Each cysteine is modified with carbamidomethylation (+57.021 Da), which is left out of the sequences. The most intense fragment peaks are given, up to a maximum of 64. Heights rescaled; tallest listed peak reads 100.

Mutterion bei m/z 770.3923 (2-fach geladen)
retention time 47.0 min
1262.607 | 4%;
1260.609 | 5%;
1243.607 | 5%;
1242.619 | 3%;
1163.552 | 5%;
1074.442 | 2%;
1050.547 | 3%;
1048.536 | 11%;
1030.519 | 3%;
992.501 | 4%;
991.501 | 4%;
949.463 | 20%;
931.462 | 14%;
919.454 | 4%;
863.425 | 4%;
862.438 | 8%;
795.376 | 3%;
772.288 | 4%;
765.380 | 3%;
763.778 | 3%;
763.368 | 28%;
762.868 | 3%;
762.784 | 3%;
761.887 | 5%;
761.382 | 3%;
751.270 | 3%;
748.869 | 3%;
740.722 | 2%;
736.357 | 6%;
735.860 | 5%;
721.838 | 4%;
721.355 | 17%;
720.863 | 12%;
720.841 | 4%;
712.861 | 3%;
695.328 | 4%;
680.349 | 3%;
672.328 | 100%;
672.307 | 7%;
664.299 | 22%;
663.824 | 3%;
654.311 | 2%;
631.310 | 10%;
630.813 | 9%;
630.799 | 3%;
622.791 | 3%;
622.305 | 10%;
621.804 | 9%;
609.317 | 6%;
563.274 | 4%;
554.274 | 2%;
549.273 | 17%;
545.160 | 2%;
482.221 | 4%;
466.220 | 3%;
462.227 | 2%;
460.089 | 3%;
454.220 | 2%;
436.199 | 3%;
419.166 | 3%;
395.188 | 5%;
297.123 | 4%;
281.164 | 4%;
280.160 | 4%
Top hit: not identified
Observed mass: 1538.770 Da

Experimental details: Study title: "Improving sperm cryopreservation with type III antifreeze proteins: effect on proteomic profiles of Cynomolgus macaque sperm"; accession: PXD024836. Sample conditions: organism: Macaca fascicularis; material: sperm. Peptides were produced with trypsin as the protease. Acquisition instrument: timsTOF Pro.